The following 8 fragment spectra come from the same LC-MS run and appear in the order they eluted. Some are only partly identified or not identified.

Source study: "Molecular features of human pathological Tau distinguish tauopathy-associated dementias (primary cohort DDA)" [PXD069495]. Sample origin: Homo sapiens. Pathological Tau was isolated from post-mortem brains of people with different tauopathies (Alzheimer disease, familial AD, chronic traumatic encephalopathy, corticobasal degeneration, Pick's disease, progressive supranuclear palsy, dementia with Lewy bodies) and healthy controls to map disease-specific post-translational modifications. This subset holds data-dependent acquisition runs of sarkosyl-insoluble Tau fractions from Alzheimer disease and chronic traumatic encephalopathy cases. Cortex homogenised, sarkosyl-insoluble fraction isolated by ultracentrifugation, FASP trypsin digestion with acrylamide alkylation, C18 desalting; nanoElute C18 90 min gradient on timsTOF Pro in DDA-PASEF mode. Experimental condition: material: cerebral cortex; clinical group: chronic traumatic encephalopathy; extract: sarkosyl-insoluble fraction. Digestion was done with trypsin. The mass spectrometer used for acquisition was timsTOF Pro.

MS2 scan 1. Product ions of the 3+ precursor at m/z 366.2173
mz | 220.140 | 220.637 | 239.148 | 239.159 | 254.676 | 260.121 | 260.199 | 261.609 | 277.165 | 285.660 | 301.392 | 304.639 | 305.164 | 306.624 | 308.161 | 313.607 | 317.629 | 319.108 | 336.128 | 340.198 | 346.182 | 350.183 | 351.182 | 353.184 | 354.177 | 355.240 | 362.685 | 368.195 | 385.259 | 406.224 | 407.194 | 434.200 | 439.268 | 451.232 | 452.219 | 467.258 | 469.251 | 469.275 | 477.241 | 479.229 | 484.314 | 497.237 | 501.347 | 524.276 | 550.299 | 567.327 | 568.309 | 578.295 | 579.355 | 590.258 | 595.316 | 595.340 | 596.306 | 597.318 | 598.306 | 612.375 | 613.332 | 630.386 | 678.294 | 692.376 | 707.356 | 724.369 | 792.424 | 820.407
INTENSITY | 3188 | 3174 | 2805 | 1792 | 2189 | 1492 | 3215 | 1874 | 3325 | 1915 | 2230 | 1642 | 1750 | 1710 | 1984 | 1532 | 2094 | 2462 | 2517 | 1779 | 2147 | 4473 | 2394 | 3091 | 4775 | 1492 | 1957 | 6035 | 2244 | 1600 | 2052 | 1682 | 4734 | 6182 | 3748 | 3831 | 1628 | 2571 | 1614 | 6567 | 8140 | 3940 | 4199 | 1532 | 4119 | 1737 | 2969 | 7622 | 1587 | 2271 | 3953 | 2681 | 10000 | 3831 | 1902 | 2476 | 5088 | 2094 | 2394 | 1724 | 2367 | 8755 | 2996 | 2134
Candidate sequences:
#1 QKE(-18.01)VEQLIK - probable
Theoretical neutral mass: 1095.6288 Da
Explained intensity: 40%
Annotated peaks:
| m/z | ion |
|---|---|
| 239.148 | b2-H2O |
| 260.199 | y2 |
| 340.198 | a3 |
| 350.183 | b3-H2O |
| 354.177 | b6-NH3²⁺ |
| 362.685 | b6²⁺ |
| 368.195 | b3 |
| 439.268 | a4 |
| 467.258 | b4 |
| 484.314 | y4-NH3 |
| 501.347 | y4 |
| 568.309 | a5 |
| 578.295 | b5-H2O |
| 596.306 | b5 |
| 612.375 | y5-H2O |
| 630.386 | y5 |
| 724.369 | b6 |

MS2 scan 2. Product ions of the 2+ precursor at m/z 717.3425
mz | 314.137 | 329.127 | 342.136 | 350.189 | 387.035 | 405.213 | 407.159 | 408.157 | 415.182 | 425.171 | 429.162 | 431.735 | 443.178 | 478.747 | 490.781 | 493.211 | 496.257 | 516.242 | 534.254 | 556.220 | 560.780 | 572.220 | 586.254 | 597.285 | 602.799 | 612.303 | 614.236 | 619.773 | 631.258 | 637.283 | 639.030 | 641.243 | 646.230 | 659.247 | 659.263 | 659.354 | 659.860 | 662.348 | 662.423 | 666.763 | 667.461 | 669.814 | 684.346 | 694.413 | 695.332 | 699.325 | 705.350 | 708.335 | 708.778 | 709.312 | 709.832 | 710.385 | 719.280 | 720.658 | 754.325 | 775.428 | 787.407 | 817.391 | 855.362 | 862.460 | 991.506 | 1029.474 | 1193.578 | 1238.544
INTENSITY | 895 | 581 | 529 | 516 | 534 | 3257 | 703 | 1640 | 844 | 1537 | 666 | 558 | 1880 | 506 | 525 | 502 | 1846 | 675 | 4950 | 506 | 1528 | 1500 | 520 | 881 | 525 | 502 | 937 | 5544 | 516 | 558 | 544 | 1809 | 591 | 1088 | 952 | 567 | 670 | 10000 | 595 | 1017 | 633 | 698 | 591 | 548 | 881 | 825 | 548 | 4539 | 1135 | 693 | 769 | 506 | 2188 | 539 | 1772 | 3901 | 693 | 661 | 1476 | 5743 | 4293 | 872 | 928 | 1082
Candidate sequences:
#1 (-18.01)-ETTEESIKETER - likely
Annotated peaks:
| m/z | ion |
|---|---|
| 314.137 | b3 |
| 405.213 | y3 |
| 415.182 | a4 |
| 425.171 | b4-H2O |
| 431.735 | y7²⁺ |
| 443.178 | b4 |
| 496.257 | y8²⁺ |
| 516.242 | y4-H2O |
| 534.254 | y4 |
| 560.780 | y9²⁺ |
| 572.220 | b5 |
| 631.258 | a6 |
| 641.243 | b6-H2O |
| 659.247 | b6 |
| 662.348 | y5 |
| 708.335 | parent-H2O²⁺ |
| 754.325 | b7-H2O |
| 775.428 | y6 |
| 862.460 | y7 |
| 991.506 | y8 |
| 1029.474 | b9 |

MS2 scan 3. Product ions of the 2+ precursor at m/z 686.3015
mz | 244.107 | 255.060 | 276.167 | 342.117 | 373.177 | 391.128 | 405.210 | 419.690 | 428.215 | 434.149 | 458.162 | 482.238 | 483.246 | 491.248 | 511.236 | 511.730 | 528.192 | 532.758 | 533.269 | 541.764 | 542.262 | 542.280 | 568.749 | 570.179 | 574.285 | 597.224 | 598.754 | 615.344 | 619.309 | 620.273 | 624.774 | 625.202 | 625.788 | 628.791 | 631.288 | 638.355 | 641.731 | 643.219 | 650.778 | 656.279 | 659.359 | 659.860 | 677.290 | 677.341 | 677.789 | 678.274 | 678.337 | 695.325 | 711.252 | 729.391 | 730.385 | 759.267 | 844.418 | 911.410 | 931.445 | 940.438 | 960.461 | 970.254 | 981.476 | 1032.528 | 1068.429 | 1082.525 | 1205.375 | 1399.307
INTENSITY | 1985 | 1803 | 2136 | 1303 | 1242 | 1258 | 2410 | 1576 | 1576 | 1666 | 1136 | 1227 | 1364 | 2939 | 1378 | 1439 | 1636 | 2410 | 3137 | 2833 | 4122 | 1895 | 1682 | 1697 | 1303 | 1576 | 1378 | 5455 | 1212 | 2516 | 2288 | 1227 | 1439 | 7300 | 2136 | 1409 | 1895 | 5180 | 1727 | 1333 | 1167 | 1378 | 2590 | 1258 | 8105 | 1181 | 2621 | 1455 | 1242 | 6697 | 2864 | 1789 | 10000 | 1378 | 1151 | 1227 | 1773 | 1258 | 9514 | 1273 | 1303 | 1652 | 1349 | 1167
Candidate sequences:
#1 DC(+71.04)THDNPLETR - confident
Theoretical neutral mass: 1370.5885 Da
Explained intensity: 51%
Peptide ends: one end was not made by the enzyme
Annotated peaks:
| m/z | ion |
|---|---|
| 276.167 | y2 |
| 391.128 | b3 |
| 405.210 | y3 |
| 482.238 | y8-H2O²⁺ |
| 491.248 | y8²⁺ |
| 528.192 | b4 |
| 532.758 | y9-H2O²⁺ |
| 541.764 | y9²⁺ |
| 615.344 | y5 |
| 620.273 | y10-NH3²⁺ |
| 625.202 | b5-H2O |
| 628.791 | y10²⁺ |
| 643.219 | b5 |
| 677.290 | parent-H2O²⁺ |
| 677.789 | parent-NH3²⁺ |
| 729.391 | y6 |
| 844.418 | y7 |
| 981.476 | y8 |
| 1082.525 | y9 |

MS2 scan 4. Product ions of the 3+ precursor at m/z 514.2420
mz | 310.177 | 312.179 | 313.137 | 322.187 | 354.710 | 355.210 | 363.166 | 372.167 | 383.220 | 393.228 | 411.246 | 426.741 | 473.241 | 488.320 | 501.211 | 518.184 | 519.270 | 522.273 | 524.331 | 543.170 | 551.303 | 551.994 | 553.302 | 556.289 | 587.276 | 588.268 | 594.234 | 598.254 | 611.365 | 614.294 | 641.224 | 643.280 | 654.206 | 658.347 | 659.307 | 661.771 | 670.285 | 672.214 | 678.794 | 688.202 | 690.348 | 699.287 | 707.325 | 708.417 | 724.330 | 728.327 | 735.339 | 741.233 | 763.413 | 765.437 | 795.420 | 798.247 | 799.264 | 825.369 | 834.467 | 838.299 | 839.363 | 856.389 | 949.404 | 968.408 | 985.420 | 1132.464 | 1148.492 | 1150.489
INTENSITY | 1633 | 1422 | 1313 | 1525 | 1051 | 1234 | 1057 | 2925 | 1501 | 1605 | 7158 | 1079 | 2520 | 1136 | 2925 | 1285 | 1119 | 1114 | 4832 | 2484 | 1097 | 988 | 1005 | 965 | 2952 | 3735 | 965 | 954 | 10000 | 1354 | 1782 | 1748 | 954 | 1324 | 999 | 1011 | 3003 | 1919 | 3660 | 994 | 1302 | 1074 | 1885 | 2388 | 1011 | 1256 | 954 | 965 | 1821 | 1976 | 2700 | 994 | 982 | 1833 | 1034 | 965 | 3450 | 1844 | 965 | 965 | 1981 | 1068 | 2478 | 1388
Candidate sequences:
#1 AIAHYEQS(-18.01)ADYYK - probable
Theoretical neutral mass: 1539.6994 Da
Explained intensity: 34%
Annotated peaks:
| m/z | ion |
|---|---|
| 310.177 | y2 |
| 322.187 | internal-IAH |
| 372.167 | internal-AHY |
| 393.228 | b4 |
| 473.241 | y3 |
| 501.211 | internal-AHYE |
| 556.289 | b5 |
| 588.268 | y4 |
| 643.280 | y10²⁺ |
| 659.307 | y5 |
| 670.285 | y11-NH3²⁺ |
| 678.794 | y11²⁺ |
| 728.327 | y6 |
| 735.339 | y12²⁺ |
| 839.363 | y7-NH3 |
| 856.389 | y7 |
| 968.408 | y8-NH3 |
| 985.420 | y8 |
| 1148.492 | y9 |

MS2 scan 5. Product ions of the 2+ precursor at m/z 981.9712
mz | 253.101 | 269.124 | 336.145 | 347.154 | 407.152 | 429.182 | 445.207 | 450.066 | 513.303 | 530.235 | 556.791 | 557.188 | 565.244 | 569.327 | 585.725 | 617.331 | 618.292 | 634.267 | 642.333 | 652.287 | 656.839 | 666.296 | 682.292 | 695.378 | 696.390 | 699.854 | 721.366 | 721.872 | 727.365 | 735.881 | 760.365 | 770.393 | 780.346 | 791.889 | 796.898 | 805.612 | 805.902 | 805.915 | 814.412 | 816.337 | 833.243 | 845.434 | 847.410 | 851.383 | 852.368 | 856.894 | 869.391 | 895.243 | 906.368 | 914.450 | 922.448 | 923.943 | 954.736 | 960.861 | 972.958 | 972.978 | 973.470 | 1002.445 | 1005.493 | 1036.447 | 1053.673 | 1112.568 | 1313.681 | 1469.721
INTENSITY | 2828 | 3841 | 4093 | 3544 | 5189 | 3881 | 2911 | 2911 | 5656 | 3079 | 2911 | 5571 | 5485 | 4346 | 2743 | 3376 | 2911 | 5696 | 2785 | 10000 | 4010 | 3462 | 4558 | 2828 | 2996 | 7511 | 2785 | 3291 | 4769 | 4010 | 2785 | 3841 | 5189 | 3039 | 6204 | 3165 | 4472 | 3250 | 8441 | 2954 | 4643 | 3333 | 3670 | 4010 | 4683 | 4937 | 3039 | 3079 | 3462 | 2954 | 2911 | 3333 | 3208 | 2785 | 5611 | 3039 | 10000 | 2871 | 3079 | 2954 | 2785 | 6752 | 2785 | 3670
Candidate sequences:
#1 LRAPEQSSTAAAQSASATDT - likely
Annotated peaks:
| m/z | ion |
|---|---|
| 336.145 | y3 |
| 556.791 | b11²⁺ |
| 565.244 | y6 |
| 634.267 | y7-H2O |
| 652.287 | y7 |
| 695.378 | b6 |
| 699.854 | b14²⁺ |
| 780.346 | y8 |
| 805.902 | b17-NH3²⁺ |
| 814.412 | b17²⁺ |
| 851.383 | y9 |
| 922.448 | b19²⁺ |
| 972.958 | parent-H2O²⁺ |
| 973.470 | parent-NH3²⁺ |
| 1112.568 | b11 |
| 1469.721 | b15 |

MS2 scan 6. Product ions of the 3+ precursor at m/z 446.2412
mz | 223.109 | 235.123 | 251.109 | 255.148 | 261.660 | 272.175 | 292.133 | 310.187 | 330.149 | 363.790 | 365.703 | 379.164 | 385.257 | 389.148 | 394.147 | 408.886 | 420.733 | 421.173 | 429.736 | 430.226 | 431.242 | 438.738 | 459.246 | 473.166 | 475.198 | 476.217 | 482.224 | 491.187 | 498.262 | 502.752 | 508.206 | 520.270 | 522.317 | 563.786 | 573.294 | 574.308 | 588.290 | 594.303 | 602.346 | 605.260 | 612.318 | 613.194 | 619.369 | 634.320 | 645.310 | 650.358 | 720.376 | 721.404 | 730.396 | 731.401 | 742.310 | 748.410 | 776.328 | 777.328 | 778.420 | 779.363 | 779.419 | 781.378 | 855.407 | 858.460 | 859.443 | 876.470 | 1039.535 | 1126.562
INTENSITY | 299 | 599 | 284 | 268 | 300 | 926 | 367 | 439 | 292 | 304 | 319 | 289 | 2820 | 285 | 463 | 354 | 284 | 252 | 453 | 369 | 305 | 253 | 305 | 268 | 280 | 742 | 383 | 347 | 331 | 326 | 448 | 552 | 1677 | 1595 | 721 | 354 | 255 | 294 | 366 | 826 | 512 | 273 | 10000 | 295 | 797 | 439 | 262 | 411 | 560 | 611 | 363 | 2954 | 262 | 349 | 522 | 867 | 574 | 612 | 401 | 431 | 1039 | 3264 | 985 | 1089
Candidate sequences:
#1 LPSYQEPHLPR - confident
Theoretical neutral mass: 1335.6935 Da
Explained intensity: 71%
Peptide ends: one end was not made by the enzyme
Annotated peaks:
| m/z | ion |
|---|---|
| 255.148 | y2-NH3 |
| 261.660 | y4²⁺ |
| 272.175 | y2 |
| 310.187 | y5²⁺ |
| 365.703 | y6-H2O²⁺ |
| 379.164 | internal-SYQ |
| 385.257 | y3 |
| 421.173 | internal-YQE |
| 429.736 | y7-H2O²⁺ |
| 430.226 | y7-NH3²⁺ |
| 438.738 | y7²⁺ |
| 476.217 | internal-PSYQ |
| 508.206 | internal-SYQE |
| 520.270 | y8²⁺ |
| 522.317 | y4 |
| 563.786 | y9²⁺ |
| 573.294 | b10-NH3²⁺ |
| 602.346 | y5-NH3 |
| 605.260 | internal-PSYQE |
| 612.318 | y10²⁺ |
| 619.369 | y5 |
| 730.396 | y6-H2O |
| 748.410 | y6 |
| 858.460 | y7-H2O |
| 859.443 | y7-NH3 |
| 876.470 | y7 |
| 1039.535 | y8 |
| 1126.562 | y9 |

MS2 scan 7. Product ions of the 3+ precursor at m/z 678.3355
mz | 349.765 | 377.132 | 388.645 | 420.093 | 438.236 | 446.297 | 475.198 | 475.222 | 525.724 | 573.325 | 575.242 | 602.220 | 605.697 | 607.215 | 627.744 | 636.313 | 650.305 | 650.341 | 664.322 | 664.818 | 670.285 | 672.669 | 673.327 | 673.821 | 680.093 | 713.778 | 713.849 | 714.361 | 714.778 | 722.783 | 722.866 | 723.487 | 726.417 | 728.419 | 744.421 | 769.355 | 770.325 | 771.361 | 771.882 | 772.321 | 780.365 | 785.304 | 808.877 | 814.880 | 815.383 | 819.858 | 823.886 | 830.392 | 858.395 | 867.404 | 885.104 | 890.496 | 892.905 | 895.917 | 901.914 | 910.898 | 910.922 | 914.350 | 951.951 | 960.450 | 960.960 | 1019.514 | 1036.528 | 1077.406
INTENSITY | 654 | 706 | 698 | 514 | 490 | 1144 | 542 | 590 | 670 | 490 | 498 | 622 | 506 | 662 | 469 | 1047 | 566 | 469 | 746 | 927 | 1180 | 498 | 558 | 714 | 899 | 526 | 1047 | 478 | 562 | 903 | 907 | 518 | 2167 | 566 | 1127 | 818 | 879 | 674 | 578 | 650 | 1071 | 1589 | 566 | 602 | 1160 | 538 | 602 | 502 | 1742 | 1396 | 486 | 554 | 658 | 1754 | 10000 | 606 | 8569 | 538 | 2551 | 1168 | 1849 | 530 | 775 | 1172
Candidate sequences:
#1 IVSSSDVGHDEYST(-18.01)QSLVK - possible
#2 IVSSSDVGHDEYS(-18.01)TQSLVK - unlikely
Annotated peaks (first sequence):
| m/z | ion |
|---|---|
| 377.132 | internal-SSSD |
| 446.297 | y4 |
| 664.322 | y12-H2O²⁺ |
| 664.818 | y12-NH3²⁺ |
| 672.669 | parent-NH3³⁺ |
| 673.327 | y12²⁺ |
| 713.849 | y13-H2O²⁺ |
| 722.866 | y13²⁺ |
| 726.417 | y7-H2O |
| 744.421 | y7 |
| 771.361 | y14-H2O²⁺ |
| 780.365 | y14²⁺ |
| 814.880 | y15-H2O²⁺ |
| 815.383 | y15-NH3²⁺ |
| 823.886 | y15²⁺ |
| 858.395 | y16-H2O²⁺ |
| 867.404 | y16²⁺ |
| 901.914 | y17-H2O²⁺ |
| 910.922 | y17²⁺ |
| 951.951 | y18-NH3²⁺ |
| 960.450 | y18²⁺ |
| 1019.514 | y9-NH3 |
| 1036.528 | y9 |

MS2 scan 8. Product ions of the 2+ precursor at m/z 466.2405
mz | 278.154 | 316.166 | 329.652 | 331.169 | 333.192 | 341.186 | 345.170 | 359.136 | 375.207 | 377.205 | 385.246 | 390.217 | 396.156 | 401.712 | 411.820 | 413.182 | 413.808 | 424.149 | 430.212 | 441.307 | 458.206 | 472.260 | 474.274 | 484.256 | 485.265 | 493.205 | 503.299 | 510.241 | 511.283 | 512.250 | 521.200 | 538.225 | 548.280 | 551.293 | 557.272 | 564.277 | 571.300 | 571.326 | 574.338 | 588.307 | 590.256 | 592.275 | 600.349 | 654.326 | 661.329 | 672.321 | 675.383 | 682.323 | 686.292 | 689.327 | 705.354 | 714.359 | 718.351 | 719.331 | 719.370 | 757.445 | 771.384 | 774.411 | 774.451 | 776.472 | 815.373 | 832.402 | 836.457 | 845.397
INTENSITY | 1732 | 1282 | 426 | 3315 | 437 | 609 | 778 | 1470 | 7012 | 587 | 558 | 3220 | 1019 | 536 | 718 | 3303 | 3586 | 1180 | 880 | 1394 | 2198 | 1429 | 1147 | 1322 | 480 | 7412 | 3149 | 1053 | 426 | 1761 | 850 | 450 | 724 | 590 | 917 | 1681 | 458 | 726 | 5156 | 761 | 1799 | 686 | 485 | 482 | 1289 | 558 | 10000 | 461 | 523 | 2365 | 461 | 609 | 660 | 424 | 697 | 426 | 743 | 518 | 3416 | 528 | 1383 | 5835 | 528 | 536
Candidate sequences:
#1 VD(-18.01)FNVPMK - probable
Theoretical neutral mass: 930.4633 Da
Explained intensity: 25%
Annotated peaks:
| m/z | ion |
|---|---|
| 278.154 | y2 |
| 316.166 | a3 |
| 359.136 | internal-D(-18.01)FN |
| 375.207 | y3 |
| 430.212 | a4 |
| 458.206 | b4 |
| 474.274 | y4 |
| 557.272 | b5 |
| 571.300 | y5-NH3 |
| 654.326 | b6 |
| 718.351 | y6-NH3 |
| 815.373 | y7-NH3 |
| 832.402 | y7 |